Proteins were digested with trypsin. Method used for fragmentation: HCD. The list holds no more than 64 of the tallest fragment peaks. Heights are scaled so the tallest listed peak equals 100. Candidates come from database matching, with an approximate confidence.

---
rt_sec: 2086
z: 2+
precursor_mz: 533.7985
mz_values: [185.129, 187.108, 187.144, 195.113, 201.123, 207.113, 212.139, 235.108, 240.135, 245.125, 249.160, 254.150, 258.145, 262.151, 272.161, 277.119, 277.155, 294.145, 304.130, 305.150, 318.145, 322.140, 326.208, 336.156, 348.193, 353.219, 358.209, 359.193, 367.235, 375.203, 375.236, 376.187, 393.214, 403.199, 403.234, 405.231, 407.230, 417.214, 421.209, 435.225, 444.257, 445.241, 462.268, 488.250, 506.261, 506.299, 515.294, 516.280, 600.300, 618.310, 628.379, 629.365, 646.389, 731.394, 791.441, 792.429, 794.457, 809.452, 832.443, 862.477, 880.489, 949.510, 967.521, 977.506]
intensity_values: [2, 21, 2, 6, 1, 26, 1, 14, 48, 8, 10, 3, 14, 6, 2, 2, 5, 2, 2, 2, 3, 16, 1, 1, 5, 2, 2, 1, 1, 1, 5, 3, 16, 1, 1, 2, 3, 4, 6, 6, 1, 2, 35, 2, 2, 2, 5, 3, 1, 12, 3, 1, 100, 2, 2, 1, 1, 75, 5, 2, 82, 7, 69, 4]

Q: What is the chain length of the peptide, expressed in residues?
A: 10 residues in total.

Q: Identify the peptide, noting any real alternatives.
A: VSAYIASISR [99%]

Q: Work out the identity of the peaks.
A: 185.13 = int. IA | 187.11 = b(2) | 201.12 = int. SI | 207.11 = int. AY-CO | 235.11 = int. AY | 240.14 = b(3)-H2O | 245.13 = y(2)-NH3 | 249.16 = int. YI-CO | 254.15 = int. IAS-H2O | 258.15 = b(3) | 262.15 = y(2) | 272.16 = int. IAS | 277.16 = int. YI | 304.13 = int. SAY-H2O | 322.14 = int. SAY | 348.19 = int. AYI | 358.21 = y(3)-NH3 | 359.19 = int. ASIS | 375.24 = y(3) | 393.21 = a(4) | 403.20 = b(4)-H2O | 405.23 = y(7)^2 | 421.21 = b(4) | 435.23 = int. SAYI | 444.26 = y(4)-H2O | 445.24 = y(4)-NH3 | 462.27 = y(4) | 515.29 = y(5)-H2O | 516.28 = b(5)-H2O | 628.38 = y(6)-H2O | 629.37 = y(6)-NH3 | 646.39 = y(6) | 791.44 = y(7)-H2O | 792.43 = y(7)-NH3 | 809.45 = y(7) | 862.48 = y(8)-H2O | 880.49 = y(8) | 949.51 = y(9)-H2O | 967.52 = y(9)

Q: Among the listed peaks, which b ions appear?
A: b2, b3 and b4.